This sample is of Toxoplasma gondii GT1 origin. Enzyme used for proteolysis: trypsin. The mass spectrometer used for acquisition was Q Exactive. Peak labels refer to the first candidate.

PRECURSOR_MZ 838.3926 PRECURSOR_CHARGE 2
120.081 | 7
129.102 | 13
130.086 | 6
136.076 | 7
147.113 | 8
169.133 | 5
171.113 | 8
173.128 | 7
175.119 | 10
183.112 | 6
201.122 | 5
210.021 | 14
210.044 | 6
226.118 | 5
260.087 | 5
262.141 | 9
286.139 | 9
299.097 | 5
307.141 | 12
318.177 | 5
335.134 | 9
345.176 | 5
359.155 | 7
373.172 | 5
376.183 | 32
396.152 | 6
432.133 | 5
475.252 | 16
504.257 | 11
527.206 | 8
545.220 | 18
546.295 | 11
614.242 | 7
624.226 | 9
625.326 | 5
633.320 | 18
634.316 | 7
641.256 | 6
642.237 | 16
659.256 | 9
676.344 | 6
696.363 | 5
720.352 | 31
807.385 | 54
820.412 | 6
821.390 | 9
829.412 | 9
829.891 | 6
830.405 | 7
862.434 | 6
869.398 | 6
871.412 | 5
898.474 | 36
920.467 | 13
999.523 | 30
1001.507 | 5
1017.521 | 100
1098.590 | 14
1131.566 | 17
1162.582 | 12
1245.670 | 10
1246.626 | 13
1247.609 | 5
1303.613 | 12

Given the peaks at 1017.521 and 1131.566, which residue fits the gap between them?
The two peaks differ by 114.045; this matches asparagine (N), residue mass 114.043.

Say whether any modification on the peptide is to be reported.
None.

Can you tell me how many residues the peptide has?
Residue count: 17.

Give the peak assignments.
147.113 = y1 +K; 262.141 = y2 +D; 376.183 = y3 +N; 475.252 = y4 +V; 633.320 = y6 +SA; 720.352 = y7 +S; 807.385 = y8 +S; 920.467 = y9 +L; 1017.521 = y10 +P; 1131.566 = y11 +N; 1303.613 = y13 +GD; 171.113 = b2 +LG; 286.139 = b3 +D; 373.172 = b4 +S; 545.220 = b6 +GD; 869.398 = b9 +NPL; 129.102 = y1-H2O; 130.086 = y1-NH3; 359.155 = y3-NH3; 527.206 = b6-H2O; 641.256 = b7-H2O; 642.237 = b7-NH3; 345.176 = a4; 173.128 = LS-CO internal; 183.112 = LS-H2O internal; 201.122 = LS internal; 260.087 = GDS internal

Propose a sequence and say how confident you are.
LGDSGDNPLSSSAVNDK
Probability: 0.99

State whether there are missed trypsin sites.
No missed cleavages.

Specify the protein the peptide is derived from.
Uncharacterized protein (TGGT1_254570, S7VVM5), residues 408 to 424.

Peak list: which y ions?
y1, y2, y3, y4, y6, y7, y8, y9, y10, y11 and y13.

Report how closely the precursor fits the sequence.
The deviation from the calculated m/z of 838.3921 is +0.6 ppm.